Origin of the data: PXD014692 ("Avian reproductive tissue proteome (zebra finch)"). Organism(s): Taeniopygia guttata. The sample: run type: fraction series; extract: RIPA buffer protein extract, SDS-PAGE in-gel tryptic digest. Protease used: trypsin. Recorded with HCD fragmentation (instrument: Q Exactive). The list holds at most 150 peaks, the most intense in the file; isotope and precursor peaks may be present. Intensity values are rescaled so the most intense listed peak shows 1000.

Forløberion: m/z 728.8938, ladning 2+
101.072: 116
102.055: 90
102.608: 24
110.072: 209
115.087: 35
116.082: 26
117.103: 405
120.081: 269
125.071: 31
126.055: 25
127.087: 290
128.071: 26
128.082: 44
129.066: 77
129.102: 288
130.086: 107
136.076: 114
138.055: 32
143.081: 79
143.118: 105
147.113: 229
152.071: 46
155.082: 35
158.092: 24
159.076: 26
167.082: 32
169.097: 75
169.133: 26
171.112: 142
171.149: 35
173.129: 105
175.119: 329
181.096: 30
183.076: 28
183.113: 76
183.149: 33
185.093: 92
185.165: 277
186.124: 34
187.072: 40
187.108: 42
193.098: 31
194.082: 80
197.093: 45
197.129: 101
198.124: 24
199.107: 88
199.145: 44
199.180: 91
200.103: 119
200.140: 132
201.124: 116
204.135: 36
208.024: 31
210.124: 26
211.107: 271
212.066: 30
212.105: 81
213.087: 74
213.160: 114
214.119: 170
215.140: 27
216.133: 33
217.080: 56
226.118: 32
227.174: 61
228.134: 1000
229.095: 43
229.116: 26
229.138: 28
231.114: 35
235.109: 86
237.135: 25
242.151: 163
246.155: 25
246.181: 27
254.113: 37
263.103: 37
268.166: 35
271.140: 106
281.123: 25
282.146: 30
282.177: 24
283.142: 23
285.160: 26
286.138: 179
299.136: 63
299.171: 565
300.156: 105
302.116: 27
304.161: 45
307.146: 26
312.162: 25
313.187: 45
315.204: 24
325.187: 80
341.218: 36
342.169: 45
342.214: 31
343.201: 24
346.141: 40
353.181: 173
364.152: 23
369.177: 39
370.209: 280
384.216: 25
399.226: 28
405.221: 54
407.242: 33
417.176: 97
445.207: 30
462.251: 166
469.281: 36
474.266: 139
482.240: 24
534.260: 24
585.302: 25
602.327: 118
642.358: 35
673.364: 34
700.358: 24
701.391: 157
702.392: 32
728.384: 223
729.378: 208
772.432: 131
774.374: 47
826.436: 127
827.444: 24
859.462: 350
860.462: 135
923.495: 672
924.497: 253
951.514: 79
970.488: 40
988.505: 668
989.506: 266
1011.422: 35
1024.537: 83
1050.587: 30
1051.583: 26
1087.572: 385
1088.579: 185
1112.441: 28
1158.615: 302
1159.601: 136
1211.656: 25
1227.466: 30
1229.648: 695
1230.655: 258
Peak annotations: imm. Q (101.072), imm. E (102.055), AA-CO internal (115.087), AA internal (143.081), AV-CO internal (143.118), y1-NH3+ (158.092), SA internal (159.076), AV internal (171.112), y1+ (175.119), QA internal (200.103), a2+ (200.140), VE-CO internal (201.124), b2-H2O+ (210.124), b2-NH3+ (211.107), ES internal (217.080), b2+ (228.134), VE internal (229.116), b2+ M+1 (229.138), AAV internal (242.151), QAA internal (271.140), b3-NH3+ (282.146), b3+ (299.171), AVE internal (300.156), y2+ (304.161), a4+ (342.214), b4-NH3+ (353.181), b4+ (370.209), b5+ (469.281), y4+ (474.266), y5-NH3+ (585.302), y5+ (602.327), y6+ (701.391), y6+ M+1 (702.392), y7+ (772.432), y8+ (859.462), y8+ M+1 (860.462), y9-H2O+ (970.488), y9+ (988.505), y9+ M+1 (989.506), y10+ (1087.572), y10+ M+1 (1088.579), y11+ (1158.615), y12+ (1229.648), y12+ M+1 (1230.655)
Peptide: VQAAVESAVQGLER (0.99)
Modifications: none
Precursor error: +3.4 ppm
Share of listed intensity explained: 50%
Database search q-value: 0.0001
From protein: Protein FAM136A (FAM136A, A0A674HMW5)
Protein's organism: Taeniopygia guttata
Measured neutral mass: 1455.773 Da
Order not fixed by the main ion series: V1-Q2, G11-L12